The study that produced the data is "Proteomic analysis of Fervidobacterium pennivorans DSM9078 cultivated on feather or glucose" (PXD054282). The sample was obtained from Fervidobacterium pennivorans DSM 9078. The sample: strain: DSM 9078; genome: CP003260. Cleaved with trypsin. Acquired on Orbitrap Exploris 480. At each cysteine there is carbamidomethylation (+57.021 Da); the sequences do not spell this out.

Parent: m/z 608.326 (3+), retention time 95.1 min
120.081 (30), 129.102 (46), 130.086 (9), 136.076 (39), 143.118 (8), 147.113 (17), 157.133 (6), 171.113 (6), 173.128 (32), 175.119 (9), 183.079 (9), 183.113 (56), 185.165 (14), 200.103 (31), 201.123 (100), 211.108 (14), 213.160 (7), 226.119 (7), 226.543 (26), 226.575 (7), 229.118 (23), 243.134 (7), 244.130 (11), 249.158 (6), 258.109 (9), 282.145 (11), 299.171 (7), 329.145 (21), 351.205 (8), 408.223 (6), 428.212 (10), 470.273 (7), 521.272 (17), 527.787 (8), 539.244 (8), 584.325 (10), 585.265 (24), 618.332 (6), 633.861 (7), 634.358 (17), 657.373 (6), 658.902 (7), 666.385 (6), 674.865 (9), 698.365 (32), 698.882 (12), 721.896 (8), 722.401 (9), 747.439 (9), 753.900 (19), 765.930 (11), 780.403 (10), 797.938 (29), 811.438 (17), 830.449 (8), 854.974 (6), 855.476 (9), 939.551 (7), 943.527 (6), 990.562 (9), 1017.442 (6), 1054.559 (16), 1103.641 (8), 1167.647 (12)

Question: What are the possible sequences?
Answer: EVAQEVIDKLISM(ox)GFK (prob. 0.99)

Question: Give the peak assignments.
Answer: 201.123 is a2, 129.102 is y1-H2O, 698.365 is y6, 200.103 is int(AQ), 120.081 is immonium F, 797.938 is y14 2+, 585.265 is y5, 229.118 is b2, 329.145 is int(AQE), 753.900 is y13-NH3 2+, 811.438 is y7, 147.113 is y1, 521.272 is y5-CH4SO, 634.358 is y6-CH4SO, 1054.559 is y9, 211.108 is b2-H2O, 185.165 is int(VI-CO), 1167.647 is y10, 282.145 is b3-H2O, 765.930 is y14-CH4SO 2+, 244.130 is int(DK), 584.325 is y10 2+, 428.212 is b4, 747.439 is y7-CH4SO, 990.562 is y9-CH4SO, 130.086 is y1-NH3, 258.109 is int(QE), 351.205 is y3, 143.118 is int(VA-CO), 527.787 is y9 2+, 1103.641 is y10-CH4SO, 539.244 is b5-H2O, 633.861 is y11 2+, 939.551 is y8, 213.160 is int(VI), 470.273 is y8 2+, 299.171 is int(VAQ), 171.113 is int(VA)

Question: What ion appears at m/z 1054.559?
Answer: The signal at m/z 1054.559 corresponds to y9, namely the last 9 residues (DKLISMGFK), charge 1+.

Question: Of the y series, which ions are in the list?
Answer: y1, y3, y5, y6, y7, y8, y9, y10, y11 and y14.

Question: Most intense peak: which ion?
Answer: Peak m/z 201.123 -> a2: the first 2 residues (EV), charge 1+, minus CO.